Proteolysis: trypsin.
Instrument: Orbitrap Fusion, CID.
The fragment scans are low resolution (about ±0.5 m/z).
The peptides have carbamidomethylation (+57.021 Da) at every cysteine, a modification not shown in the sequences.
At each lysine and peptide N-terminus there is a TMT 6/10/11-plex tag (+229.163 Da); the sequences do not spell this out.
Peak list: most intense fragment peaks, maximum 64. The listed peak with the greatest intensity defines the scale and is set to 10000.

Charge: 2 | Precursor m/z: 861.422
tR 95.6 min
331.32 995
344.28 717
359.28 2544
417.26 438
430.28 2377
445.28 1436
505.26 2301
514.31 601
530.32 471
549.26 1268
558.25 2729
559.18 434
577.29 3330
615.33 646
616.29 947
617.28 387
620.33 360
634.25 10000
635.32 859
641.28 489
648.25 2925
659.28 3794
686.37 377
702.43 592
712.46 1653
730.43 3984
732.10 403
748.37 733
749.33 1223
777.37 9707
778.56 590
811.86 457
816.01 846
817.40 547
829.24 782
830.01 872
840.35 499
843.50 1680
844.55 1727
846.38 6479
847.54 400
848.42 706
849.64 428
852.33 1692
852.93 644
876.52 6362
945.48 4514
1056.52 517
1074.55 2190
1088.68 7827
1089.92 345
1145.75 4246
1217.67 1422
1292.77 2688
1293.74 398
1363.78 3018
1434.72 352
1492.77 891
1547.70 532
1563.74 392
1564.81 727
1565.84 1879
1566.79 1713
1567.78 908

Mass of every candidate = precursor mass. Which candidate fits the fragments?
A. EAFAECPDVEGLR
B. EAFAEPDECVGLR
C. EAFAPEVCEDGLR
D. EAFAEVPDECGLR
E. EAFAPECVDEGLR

(D)

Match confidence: 99%
Fragment matches: 634.25 y5, 777.37 b5, 1088.68 b8, 846.38 y7, 876.52 b6, 945.48 y8, 1145.75 y10, 577.29 b3, 1363.78 y12, 648.25 b4, 1292.77 y11, 359.28 b1, 430.28 b2, 505.26 y4, 1074.55 y9, 852.33 prec-H2O++, 1217.67 b9, 549.26 a3, 749.33 y6, 331.32 a1, 616.29 y5-H2O, 635.32 y5 13C, 829.24 y7-NH3, 848.42 a6, 778.56 b5 13C, 1547.70 b12, 1056.52 y9-H2O, 847.54 y7 13C, 1293.74 y11 13C, 620.33 a4, 1434.72 b11